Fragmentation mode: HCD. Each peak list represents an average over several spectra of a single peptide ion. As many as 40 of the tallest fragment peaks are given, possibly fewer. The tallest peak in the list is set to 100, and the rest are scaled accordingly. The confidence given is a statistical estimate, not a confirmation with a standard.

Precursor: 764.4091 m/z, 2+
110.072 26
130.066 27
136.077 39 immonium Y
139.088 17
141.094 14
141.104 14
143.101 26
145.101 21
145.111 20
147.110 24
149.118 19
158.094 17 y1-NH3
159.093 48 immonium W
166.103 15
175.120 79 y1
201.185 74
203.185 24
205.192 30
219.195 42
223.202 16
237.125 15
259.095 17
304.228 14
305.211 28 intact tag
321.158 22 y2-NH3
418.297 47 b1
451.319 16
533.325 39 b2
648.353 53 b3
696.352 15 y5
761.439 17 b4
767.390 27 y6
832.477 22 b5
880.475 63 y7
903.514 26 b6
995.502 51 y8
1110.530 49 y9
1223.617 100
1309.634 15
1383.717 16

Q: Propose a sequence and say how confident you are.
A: [iTRAQ8plex]-LDDIAAWTYR (99%)